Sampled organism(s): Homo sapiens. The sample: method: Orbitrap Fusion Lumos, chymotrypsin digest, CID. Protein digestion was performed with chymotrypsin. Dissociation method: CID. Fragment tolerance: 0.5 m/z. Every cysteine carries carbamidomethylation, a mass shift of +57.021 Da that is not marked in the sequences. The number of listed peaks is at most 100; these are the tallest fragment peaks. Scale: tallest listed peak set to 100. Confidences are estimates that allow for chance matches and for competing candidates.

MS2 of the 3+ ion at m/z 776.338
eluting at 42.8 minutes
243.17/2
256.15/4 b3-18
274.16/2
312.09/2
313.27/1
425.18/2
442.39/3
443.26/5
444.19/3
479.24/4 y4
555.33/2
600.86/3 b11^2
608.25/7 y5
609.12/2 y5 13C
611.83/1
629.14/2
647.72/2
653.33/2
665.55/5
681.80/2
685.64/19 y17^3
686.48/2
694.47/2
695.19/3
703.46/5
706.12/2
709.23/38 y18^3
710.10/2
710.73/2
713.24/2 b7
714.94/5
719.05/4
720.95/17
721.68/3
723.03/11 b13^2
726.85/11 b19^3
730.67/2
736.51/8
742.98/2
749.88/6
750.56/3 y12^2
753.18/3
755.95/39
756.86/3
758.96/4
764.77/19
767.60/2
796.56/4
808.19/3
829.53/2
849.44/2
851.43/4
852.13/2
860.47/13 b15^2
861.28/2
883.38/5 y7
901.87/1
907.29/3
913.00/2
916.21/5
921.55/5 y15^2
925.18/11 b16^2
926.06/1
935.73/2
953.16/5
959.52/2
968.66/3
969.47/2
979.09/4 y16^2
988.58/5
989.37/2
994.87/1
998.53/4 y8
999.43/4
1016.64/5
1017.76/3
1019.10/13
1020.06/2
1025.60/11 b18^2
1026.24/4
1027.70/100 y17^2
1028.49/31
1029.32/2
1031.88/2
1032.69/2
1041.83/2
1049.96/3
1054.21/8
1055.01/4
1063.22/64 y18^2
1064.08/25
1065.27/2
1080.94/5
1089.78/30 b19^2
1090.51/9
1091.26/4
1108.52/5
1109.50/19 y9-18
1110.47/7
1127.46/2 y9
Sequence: TTAPDQVDKEDEDFQESNKM, high, 99%
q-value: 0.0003 | From protein: Ceruloplasmin (CP, P00450) | Taxon: Homo sapiens | Precursor neutral mass: 2325.992 Da | Order not shown by the fragments: Q6-V7, K9-D11, F14-Q15, S17-N18